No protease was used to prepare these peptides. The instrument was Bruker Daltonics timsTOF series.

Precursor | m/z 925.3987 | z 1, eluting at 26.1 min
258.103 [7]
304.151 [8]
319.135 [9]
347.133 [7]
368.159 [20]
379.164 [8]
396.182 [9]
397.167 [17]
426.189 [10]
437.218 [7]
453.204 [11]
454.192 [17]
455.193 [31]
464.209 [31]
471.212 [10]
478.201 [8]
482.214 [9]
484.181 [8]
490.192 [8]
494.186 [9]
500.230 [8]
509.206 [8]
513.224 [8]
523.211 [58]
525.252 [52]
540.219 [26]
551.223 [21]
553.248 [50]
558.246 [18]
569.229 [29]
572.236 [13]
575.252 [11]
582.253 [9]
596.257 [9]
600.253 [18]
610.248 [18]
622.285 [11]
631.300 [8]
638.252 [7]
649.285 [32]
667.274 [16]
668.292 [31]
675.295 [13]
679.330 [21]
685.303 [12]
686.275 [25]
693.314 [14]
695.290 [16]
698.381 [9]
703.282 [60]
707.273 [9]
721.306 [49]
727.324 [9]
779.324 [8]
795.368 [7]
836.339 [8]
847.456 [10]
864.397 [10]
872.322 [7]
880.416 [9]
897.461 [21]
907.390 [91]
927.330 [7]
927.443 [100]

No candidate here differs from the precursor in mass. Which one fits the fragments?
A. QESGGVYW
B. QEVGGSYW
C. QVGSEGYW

Result: B, QEVGGSYW. Looking at matched b and y ions, we get 5 for A, 8 for B and 3 for C.

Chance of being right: 0.99
Peak assignments: 258.103 [b2] | 368.159 [y2] | 396.182 [b4-H2O] | 397.167 [b4-NH3] | 453.204 [b5-H2O] | 454.192 [b5-NH3] | 455.193 [y3] | 471.212 [b5] | 494.186 [y4-H2O] | 540.219 [b6-H2O] | 551.223 [y5-H2O] | 558.246 [b6] | 569.229 [y5] | 668.292 [y6] | 693.314 [a7] | 703.282 [b7-H2O] | 721.306 [b7] | 779.324 [y7-H2O] | 907.390 [precursor-H2O]